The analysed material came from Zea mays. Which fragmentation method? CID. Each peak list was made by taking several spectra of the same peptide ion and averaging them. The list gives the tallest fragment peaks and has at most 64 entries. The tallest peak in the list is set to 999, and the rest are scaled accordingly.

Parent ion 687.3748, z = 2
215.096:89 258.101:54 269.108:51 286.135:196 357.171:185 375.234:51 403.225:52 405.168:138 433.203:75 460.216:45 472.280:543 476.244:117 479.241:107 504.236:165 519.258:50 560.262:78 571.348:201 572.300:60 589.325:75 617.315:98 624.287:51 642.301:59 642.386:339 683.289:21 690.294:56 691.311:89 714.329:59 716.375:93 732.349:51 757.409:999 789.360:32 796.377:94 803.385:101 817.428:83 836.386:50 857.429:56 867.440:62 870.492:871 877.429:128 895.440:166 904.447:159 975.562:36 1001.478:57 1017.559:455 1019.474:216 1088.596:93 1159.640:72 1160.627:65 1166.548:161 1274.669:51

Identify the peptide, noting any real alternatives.
VDAAFLDAVPSLR (prob. 0.99)

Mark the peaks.
b2: 215.10
int(DAA): 258.10
b3: 286.14
b4: 357.17
y3: 375.23
int(AAFL): 403.23
int(DAAF): 405.17
y4: 472.28
a5: 476.24
b5: 504.24
y5: 571.35
a6: 589.33
b6: 617.32
y6: 642.39
b7-H2O: 714.33
b7: 732.35
y7: 757.41
b8: 803.39
y8: 870.49
y9: 1017.56
y10: 1088.60
y11: 1159.64
y11 iso1: 1160.63
y12: 1274.67